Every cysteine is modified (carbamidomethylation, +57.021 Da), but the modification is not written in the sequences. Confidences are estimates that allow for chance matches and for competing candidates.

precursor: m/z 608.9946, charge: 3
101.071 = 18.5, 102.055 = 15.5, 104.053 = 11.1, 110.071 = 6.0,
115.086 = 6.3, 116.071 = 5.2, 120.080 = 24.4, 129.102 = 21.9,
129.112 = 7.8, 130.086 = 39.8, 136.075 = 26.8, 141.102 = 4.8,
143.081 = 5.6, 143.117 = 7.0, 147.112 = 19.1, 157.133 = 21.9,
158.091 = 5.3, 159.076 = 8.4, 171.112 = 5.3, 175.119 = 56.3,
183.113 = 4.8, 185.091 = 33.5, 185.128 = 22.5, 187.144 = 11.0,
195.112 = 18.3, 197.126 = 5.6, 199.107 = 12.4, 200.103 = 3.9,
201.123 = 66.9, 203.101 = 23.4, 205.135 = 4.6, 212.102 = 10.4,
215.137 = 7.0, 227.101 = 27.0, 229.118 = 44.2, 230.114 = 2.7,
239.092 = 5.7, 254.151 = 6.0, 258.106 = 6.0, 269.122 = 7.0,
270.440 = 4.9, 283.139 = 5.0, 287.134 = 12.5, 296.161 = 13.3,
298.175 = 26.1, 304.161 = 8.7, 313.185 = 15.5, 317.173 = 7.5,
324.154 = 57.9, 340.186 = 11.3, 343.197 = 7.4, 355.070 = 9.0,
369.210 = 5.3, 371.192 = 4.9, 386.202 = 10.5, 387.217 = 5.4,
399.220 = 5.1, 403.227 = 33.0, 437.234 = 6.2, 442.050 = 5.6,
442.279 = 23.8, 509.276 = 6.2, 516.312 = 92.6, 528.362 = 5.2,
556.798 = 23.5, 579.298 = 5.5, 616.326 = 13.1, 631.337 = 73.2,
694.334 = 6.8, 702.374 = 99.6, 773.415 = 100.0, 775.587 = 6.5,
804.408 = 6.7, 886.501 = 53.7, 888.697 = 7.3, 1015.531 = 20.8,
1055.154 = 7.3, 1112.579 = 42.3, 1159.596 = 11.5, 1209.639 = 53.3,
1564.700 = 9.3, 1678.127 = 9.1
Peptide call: TTLAQTPPELAADIVER (99%)
Molecular formula: C79H133N21O28
Theoretical neutral mass: 1823.9629 Da
Precursor mass error: -0.5 ppm
Explained intensity: 78%
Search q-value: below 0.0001
From protein: Cell shape-determining protein MreB (mreB, A0AA87NNX8)
Residues: 266-282
Neutral mass: 1823.962 Da
Order not shown by the fragments: L3-A4, Q5-T6
Peak assignments: 101.071 immonium Q, 102.055 immonium E, 115.086 internal-AA-CO, 129.112 immonium R, 143.081 internal-AA, 157.133 internal-LA-CO, 158.091 y1-NH3, 171.112 internal-TP-CO, 175.119 y1, 185.091 b2-H2O, 185.128 internal-LA, 187.144 internal-TL-CO, 195.112 internal-PP, 197.126 internal-TL-H2O, 199.107 internal-TP, 200.103 internal-AQ, 201.123 internal-DI-CO, 203.101 b2, 212.102 internal-QT-H2O, 215.137 internal-TL, 227.101 internal-PE, 229.118 internal-DI, 230.114 internal-QT, 258.106 internal-AAD, 287.134 y2-NH3, 296.161 internal-TPP, 298.175 b3-H2O, 304.161 y2, 313.185 internal-LAQ, 324.154 internal-PPE, 340.186 internal-PEL, 369.210 b4-H2O, 371.192 internal-LAAD, 386.202 y3-NH3, 387.217 b4, 399.220 internal-ADIV, 403.227 y3, 437.234 internal-PPEL, 516.312 y4, 556.798 y10++, 616.326 b6, 631.337 y5, 702.374 y6, 773.415 y7, 886.501 y8, 1015.531 y9, 1112.579 y10, 1209.639 y11

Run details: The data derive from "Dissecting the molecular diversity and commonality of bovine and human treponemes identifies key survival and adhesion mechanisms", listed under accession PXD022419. Experimental condition: material: cell pellet. enzyme=trypsin. Spectra were acquired on Q Exactive.